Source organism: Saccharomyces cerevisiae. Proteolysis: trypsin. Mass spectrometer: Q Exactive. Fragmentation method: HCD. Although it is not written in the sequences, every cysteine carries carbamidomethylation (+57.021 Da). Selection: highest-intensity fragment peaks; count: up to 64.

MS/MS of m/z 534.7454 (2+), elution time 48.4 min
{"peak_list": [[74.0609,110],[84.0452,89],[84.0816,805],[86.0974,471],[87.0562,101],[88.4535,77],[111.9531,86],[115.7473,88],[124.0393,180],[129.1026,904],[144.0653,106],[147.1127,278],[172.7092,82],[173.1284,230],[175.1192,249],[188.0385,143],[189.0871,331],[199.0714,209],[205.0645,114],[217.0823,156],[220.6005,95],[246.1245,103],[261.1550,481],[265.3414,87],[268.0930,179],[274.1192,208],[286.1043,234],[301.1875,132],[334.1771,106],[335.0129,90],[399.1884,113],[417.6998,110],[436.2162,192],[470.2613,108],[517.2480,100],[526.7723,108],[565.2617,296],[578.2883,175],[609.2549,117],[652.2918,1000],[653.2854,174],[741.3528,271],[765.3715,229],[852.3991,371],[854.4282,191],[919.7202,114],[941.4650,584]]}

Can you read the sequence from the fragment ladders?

A precursor at m/z 534.7454 with charge 2+ means a neutral mass of 1067.476 Da.

Series: y; read from: C-terminus; start: water plus a proton (19.018):
y1 175.1192: +156.1014 = R
y(n) 436.2162: +261.0970 = a gap consistent with C(+57.02) + T, or F + N, or M(+15.99) + N
y(n) 565.2617: +129.0455 = E
y(n) 652.2918: +87.0301 = S
y(n) 765.3715: +113.0797 = L/I
y(n) 852.3991: +87.0276 = S
How far from the last y ion to MH+? 216.08 = a gap consistent with D + T, or E + S

Result: [216.08]SLSE[261.0970]R, incomplete where a mass is shown. I and L are not distinguished.

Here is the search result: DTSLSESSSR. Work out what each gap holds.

DT accounts for the 216.08 gap (calc. 216.075).
SSS accounts for the 261.0970 gap (calc. 261.096).
Whole peptide: calculated 1067.473 Da, measured 1067.476.

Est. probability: 0.99
Assigned peaks: 175.12 y1 +R; 436.22 y4 +SSS; 565.26 y5 +E; 652.29 y6 +S; 765.37 y7 +L; 852.40 y8 +S; 217.08 b2 +DT; 417.70 y8-H2O++; 199.07 b2-H2O; 286.10 b3-H2O; 399.19 b4-H2O; 189.09 a2; 74.06 imm. T; 84.05 imm. E-H2O; 86.10 imm. L/I